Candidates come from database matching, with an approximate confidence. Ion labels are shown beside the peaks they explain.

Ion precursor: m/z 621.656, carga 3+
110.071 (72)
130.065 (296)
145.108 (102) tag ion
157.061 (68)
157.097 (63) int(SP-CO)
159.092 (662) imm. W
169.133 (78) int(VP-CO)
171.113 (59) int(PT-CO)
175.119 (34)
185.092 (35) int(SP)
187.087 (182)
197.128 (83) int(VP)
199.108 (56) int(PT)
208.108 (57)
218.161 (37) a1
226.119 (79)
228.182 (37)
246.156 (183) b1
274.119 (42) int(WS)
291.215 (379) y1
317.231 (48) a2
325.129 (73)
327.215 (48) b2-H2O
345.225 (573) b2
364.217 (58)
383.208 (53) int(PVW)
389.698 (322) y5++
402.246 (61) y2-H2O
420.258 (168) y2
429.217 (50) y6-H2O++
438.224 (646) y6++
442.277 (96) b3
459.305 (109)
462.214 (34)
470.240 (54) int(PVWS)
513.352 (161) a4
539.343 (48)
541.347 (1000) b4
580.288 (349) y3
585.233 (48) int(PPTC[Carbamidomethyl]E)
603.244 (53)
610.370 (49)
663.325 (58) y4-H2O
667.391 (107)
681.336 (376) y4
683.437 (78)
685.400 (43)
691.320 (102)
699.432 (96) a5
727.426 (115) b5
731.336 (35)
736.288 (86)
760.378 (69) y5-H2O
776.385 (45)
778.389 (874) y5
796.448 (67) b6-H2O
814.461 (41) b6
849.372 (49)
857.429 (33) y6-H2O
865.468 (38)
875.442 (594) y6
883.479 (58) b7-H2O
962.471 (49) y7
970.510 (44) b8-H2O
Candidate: [iTRAQ4plex]-TVPVWSSSPPTC[Carbamidomethyl]EK[iTRAQ4plex]
Estimated confidence: near certain
Mods: an iTRAQ 4-plex tag on the N-terminus, carbamidomethylation on C12 and an iTRAQ 4-plex tag on K14
Chemical formula: C77[13C]6H131N19[15N]2O25S
Theoretical neutral mass: 1861.9488 Da
Share of listed intensity explained: 81%
Cleavages seen: 13 of 13
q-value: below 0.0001
Order not fixed by the main ion series: none

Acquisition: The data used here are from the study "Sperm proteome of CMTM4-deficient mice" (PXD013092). Species of origin: Mus musculus. Experimental condition: material: sperm; itraq mix: Cmtm4 knockout and wild type. Protease for the digest: trypsin. The spectra were recorded on Q Exactive.